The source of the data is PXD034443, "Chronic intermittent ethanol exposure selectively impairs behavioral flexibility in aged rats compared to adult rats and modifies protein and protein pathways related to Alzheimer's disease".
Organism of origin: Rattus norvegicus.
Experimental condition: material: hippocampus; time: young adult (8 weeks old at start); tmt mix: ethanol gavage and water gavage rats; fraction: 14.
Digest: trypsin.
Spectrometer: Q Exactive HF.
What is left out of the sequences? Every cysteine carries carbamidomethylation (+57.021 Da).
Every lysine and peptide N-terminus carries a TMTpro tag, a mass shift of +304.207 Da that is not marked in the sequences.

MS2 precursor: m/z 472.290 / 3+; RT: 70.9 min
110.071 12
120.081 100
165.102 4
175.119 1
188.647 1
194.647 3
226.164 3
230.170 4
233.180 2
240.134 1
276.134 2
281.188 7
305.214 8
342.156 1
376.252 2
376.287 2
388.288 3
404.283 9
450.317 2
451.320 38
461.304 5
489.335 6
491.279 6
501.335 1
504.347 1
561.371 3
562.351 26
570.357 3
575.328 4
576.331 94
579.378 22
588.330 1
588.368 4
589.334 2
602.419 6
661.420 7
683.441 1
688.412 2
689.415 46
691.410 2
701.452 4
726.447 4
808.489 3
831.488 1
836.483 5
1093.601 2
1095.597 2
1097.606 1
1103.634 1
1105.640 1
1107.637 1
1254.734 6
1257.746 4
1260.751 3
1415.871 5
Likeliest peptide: VGDLFQK
How sure: 99%
Modifications: only the fixed ones
Chemical formula: C53[13C]14H109N11[15N]4O17
Matched intensity: 77%
Bond coverage: 6 of 6
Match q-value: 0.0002
Protein match: Breakpoint cluster region protein (Bcr, F1LXF1)
Protein positions: 576-582
Order taken from the database: none
What each peak is: 120.08 imm(F), 576.33 b3, 689.42 b4, 451.32 y1, 562.35 y2-NH3, 579.38 y2, 404.28 b1, 305.21 intact tag, 661.42 a4, 836.48 b5, 461.30 b2, 726.45 y3, 561.37 y2-H2O, 808.49 a5, 226.16 y1++, 376.29 a1, 276.13 internal-FQ